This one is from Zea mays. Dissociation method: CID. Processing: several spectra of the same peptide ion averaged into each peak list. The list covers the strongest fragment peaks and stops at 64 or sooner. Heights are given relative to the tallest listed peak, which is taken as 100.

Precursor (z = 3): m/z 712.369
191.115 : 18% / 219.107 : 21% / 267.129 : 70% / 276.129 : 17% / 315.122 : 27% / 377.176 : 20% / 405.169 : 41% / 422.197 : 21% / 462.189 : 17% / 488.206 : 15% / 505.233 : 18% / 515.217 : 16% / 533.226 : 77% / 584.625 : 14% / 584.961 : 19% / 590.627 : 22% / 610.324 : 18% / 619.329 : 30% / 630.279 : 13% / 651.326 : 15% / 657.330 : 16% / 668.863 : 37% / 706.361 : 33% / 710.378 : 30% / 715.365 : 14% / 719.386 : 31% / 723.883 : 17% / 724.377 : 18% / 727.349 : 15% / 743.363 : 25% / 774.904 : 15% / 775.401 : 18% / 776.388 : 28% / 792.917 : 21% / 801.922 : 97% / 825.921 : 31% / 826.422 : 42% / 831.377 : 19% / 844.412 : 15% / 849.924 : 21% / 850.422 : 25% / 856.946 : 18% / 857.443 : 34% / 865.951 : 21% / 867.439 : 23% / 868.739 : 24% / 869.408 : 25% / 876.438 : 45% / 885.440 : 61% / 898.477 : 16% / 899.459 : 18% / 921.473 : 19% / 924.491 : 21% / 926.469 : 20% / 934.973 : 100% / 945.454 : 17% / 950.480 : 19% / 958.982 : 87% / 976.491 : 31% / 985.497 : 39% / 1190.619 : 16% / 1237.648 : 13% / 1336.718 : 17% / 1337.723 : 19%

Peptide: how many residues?
20 residues.

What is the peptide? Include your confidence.
AFGEQPITTPHIHPATAVTF - 99%

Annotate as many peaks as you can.
191.115 -> a2, 219.107 -> b2, 267.129 -> y2, 276.129 -> b3, 315.122 -> GEQ internal, 377.176 -> a4, 405.169 -> b4, 462.189 -> FGEQ internal, 505.233 -> a5, 515.217 -> b5-H2O, 533.226 -> b5, 630.279 -> b6, 706.361 -> y7, 715.365 -> b13(2+), 743.363 -> b7, 792.917 -> y15-H2O(2+), 801.922 -> y15(2+), 844.412 -> b8, 849.924 -> b16(2+), 850.422 -> b16(2+) M+1, 856.946 -> y16-H2O(2+), 857.443 -> y16-NH3(2+), 865.951 -> y16(2+), 876.438 -> b17-H2O(2+), 885.440 -> b17(2+), 921.473 -> y17-H2O(2+), 926.469 -> b18-NH3(2+), 934.973 -> b18(2+), 945.454 -> b9, 950.480 -> y18-NH3(2+), 958.982 -> y18(2+), 976.491 -> b19-H2O(2+), 985.497 -> b19(2+), 1190.619 -> y11